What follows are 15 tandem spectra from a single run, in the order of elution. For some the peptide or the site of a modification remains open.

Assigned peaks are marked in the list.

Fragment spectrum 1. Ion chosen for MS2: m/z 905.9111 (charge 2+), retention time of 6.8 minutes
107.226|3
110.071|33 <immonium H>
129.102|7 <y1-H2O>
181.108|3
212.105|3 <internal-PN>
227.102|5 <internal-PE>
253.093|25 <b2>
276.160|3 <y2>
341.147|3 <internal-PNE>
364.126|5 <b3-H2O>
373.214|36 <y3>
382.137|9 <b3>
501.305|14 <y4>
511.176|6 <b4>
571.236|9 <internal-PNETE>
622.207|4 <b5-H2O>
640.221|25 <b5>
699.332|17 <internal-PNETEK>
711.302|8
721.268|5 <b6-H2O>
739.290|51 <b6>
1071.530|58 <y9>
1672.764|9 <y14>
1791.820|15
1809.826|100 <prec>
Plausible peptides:
  HDEEEVPNETEKPEK via the M+1 peak: secure

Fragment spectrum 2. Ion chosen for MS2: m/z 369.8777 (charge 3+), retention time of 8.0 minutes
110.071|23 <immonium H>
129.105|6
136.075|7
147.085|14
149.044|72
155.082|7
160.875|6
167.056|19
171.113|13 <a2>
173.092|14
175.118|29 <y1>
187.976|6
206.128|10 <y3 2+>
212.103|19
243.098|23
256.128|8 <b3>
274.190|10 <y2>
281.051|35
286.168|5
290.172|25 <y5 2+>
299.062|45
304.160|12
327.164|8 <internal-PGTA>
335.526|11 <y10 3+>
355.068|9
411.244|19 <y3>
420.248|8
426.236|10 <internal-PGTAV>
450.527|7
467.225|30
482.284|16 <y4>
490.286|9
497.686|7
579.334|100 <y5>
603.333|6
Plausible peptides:
  TPGTAVPAHVR via the M+2 peak: secure

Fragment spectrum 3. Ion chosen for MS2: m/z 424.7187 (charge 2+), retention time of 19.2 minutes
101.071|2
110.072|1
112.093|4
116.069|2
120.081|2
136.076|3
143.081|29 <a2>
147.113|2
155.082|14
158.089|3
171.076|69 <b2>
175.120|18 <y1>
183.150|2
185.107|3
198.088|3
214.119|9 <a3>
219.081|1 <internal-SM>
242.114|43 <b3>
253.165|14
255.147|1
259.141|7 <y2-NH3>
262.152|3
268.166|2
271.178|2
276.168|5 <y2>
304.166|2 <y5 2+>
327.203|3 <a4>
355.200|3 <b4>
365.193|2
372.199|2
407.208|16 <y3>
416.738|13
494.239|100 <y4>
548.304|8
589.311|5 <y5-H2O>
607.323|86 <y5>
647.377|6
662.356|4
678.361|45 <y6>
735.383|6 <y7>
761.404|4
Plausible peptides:
  (+26)-SGALSMTR: favoured

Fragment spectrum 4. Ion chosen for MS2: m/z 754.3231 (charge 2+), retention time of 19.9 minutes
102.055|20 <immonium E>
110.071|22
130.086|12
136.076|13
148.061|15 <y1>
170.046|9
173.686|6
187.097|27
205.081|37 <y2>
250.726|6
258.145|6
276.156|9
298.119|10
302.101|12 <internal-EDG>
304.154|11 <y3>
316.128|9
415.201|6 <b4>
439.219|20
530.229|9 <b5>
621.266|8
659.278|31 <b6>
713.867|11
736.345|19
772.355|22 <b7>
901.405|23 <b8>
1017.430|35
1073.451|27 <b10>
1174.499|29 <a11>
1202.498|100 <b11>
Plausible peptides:
  RSGNDELEDGEVGE via the M+2 peak: secure

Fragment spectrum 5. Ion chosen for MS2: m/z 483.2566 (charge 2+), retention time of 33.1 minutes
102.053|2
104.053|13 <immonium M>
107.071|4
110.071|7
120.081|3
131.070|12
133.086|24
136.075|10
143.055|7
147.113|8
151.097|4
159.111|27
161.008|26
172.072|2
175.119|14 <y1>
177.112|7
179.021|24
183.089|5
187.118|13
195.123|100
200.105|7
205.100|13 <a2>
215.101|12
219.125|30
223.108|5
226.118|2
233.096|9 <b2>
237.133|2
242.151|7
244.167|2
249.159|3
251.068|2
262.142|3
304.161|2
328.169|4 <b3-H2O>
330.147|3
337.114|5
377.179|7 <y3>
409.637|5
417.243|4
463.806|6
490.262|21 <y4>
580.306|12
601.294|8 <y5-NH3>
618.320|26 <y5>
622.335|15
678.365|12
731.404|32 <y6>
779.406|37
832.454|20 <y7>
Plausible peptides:
  MTLQLSDR via the M+2 peak: probable

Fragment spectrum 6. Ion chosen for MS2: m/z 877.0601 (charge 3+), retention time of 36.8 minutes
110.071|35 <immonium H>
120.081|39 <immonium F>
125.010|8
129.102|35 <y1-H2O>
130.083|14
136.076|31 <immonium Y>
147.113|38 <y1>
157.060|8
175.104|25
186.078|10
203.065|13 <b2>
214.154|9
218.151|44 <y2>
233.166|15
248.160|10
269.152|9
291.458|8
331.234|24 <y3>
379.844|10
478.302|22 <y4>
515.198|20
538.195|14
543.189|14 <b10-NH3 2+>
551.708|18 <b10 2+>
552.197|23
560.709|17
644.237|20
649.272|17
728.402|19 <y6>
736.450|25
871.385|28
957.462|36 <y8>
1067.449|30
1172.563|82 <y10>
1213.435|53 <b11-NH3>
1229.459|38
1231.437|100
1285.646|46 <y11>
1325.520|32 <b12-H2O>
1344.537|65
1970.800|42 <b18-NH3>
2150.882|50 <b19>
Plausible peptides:
  SN(deam)GSDDHHNHQLLSQNDSYFLAK via the M+1 peak: probable

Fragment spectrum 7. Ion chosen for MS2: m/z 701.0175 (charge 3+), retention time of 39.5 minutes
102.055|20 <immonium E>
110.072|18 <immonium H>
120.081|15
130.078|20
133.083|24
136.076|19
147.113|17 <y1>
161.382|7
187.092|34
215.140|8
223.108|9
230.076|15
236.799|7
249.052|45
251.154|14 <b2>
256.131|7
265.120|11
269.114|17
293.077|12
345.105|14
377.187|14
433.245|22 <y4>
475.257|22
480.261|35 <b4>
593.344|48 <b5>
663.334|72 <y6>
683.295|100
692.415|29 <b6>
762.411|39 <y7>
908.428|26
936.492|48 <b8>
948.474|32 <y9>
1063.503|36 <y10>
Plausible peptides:
  LHTQIVEDVDGEVTENATK via the M+3 peak: secure

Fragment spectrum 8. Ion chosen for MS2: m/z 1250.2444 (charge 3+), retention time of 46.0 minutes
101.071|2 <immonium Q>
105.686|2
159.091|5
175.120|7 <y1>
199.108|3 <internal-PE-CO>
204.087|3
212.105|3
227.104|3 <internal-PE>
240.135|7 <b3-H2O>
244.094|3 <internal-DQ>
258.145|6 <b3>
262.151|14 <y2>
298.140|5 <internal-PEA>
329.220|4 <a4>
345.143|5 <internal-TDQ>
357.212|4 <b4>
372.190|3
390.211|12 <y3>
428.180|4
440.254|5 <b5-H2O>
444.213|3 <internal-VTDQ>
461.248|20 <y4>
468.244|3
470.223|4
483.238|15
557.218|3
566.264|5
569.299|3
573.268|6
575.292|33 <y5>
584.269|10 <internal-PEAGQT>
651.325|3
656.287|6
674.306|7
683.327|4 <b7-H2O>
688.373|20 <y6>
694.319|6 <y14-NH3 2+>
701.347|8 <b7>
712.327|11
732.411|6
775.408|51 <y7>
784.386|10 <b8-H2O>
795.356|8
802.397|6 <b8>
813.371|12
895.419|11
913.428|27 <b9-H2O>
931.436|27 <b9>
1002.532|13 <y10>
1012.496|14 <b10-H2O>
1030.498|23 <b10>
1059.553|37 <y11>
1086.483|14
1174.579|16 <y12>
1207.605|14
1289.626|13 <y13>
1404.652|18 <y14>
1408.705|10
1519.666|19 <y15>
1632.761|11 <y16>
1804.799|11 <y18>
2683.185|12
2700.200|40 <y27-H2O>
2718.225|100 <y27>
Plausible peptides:
  VSAVTDQTEVPEAGQTQTTGDLDDDDGGGLSLNAQSR via the M+1 peak: secure

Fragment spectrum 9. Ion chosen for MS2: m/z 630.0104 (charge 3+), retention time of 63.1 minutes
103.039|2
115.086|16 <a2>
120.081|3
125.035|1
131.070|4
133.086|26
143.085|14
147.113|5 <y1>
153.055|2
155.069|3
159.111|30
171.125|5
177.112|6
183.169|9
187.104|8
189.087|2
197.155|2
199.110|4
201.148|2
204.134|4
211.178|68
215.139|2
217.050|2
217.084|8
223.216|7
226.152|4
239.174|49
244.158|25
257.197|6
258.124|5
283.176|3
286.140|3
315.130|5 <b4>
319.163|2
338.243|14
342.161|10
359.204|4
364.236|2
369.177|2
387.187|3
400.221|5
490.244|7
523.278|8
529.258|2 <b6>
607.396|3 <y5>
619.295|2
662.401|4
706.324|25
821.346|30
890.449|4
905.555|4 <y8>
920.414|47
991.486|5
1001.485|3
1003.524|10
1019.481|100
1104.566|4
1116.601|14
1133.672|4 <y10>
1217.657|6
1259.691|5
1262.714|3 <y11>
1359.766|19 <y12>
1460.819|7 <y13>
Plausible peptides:
  AADGITPEDINALHLIPK: probable

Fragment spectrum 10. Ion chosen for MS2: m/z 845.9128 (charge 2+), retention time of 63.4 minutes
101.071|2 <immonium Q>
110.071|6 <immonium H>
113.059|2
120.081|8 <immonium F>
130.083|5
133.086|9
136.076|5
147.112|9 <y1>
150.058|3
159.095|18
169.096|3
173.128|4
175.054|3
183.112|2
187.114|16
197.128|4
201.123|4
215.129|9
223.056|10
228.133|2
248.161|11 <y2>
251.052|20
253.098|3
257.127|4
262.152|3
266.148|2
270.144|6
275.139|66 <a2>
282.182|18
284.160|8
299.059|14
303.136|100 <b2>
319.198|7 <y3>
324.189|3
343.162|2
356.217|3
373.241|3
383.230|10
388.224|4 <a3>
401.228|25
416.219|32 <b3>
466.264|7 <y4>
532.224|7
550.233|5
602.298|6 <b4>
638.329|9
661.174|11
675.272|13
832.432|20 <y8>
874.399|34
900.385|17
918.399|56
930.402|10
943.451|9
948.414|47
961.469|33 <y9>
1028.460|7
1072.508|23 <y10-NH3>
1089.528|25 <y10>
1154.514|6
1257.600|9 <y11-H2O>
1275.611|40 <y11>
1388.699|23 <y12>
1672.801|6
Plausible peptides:
  (+26)-EFLWQEGHTAFATK: probable

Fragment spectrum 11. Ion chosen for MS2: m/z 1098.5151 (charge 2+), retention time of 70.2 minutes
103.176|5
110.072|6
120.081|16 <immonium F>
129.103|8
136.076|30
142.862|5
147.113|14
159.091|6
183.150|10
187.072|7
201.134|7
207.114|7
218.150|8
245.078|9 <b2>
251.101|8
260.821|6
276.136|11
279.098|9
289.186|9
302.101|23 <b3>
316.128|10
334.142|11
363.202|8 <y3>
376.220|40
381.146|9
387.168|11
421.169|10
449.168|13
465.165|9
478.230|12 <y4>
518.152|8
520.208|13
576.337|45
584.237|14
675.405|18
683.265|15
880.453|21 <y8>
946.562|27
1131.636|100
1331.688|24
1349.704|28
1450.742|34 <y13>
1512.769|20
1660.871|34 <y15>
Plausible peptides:
  DEGSM(ox)PIQNTNLFAALDTSR: probable

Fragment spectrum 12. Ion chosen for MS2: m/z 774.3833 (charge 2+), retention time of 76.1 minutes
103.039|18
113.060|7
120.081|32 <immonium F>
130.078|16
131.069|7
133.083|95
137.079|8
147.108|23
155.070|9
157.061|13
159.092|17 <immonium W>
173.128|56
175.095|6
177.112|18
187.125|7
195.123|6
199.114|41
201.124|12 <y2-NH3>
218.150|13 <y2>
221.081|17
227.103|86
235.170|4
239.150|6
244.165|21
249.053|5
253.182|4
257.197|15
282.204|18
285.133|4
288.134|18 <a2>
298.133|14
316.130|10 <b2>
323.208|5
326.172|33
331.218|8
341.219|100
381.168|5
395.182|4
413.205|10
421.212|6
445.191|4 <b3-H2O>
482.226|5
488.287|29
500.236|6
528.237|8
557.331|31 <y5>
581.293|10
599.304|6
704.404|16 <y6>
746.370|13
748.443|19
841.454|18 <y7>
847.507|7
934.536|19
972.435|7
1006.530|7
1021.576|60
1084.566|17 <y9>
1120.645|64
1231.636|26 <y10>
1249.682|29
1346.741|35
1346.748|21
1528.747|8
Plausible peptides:
  EWFGWHFPELAK via the M+1 peak: uncertain

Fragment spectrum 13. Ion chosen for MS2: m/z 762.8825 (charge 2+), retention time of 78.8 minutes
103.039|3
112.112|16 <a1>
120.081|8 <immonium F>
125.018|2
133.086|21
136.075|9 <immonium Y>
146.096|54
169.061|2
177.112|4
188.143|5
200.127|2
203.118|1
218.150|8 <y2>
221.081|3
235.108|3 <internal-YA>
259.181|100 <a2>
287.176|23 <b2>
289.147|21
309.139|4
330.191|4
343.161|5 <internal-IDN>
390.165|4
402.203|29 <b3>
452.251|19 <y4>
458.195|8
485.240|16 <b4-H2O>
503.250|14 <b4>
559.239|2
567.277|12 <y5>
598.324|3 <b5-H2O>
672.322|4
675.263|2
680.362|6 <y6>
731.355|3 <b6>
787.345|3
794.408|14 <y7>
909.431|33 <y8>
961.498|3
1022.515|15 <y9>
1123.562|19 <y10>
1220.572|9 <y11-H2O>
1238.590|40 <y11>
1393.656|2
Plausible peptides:
  (+26)-LFDTIDNLDYAAK: favoured

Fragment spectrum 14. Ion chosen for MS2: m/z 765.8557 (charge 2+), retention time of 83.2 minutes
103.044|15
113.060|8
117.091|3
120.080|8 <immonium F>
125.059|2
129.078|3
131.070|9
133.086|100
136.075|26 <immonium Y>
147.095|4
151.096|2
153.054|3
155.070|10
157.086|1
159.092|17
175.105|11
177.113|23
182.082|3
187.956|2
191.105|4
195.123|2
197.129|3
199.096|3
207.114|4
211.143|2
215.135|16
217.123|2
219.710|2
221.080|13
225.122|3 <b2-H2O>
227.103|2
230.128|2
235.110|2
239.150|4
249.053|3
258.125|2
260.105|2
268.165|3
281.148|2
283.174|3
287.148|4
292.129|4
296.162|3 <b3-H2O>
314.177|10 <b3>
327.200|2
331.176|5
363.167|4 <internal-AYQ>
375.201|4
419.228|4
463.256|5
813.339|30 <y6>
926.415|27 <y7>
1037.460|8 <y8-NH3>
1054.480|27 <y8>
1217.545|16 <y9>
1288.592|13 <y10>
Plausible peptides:
  ELAYQIC(mmts)NEFVR: probable

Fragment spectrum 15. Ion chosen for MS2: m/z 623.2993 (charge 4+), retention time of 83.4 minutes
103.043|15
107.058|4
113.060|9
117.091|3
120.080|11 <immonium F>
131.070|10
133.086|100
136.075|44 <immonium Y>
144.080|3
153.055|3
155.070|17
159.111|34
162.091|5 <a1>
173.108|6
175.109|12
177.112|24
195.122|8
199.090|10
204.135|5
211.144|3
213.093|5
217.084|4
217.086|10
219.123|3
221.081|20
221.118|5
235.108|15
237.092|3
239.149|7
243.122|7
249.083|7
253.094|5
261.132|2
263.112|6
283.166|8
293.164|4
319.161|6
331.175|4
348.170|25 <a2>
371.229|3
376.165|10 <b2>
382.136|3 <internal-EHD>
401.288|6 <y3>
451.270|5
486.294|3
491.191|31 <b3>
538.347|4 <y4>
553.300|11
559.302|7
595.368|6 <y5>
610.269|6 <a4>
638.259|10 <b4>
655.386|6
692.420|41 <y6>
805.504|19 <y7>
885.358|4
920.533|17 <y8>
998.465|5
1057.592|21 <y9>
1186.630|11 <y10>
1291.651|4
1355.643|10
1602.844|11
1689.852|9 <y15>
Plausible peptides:
  (+26)-YWDFYSSESLEHDLPGHLLR: probable

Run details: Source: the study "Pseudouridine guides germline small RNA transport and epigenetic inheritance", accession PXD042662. Material from Arabidopsis thaliana was analysed. The study asks whether pseudouridine marks inherited germline small RNAs in Arabidopsis and mouse. This proteomics part immunoprecipitates GFP-tagged NHP2, a cofactor of the pseudouridine synthase DKC1, from Arabidopsis plants and compares it with control immunoprecipitations from wild-type Col-0 plants to find interacting proteins such as Argonautes. Sample details: extract: anti-GFP immunoprecipitation. The digesting enzyme was trypsin. Acquisition instrument: Orbitrap Exploris 480.